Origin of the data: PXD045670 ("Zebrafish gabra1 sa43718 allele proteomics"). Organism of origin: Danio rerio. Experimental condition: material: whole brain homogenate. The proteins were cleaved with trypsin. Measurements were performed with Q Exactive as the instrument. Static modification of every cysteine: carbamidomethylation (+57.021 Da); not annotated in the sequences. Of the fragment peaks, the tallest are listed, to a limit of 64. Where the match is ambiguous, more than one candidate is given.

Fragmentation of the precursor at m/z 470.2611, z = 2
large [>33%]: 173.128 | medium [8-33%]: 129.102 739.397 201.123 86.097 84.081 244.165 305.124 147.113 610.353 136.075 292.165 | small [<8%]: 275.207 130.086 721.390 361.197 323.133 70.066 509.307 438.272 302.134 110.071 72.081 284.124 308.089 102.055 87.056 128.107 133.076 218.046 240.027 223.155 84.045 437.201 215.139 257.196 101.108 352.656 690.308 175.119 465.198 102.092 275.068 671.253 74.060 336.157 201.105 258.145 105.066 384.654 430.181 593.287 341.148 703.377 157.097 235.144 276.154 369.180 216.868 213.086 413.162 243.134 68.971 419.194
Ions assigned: imm. T = 74.060, imm. E-18 = 84.045, imm. K-17 = 84.081, imm. L/I = 86.097, imm. K = 101.108, imm. E = 102.055, y1-18 = 129.102, y1-17 = 130.086, imm. Y = 136.075, y1 = 147.113, a2 = 173.128, b2 = 201.123, int IE-28 = 215.139, int IE = 243.134, y2-18 = 257.196, y2 = 275.207, int ETA-18 = 284.124, int YK = 292.165, int ETA = 302.134, int TAY = 336.157, y6-18^2 = 361.197, y3 = 438.272, int ETAY = 465.198, y4 = 509.307, y5 = 610.353, y6-18 = 721.390, y6 = 739.397
Peptide candidates: {"SIETAYKK": "confident"}
Modified residues: none | Precursor mass error: +0.4 ppm | Explained intensity: 76% | Cleavages seen: 6 of 7 | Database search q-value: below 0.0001 | Taxon: Danio rerio | Order taken from the database: S1-I2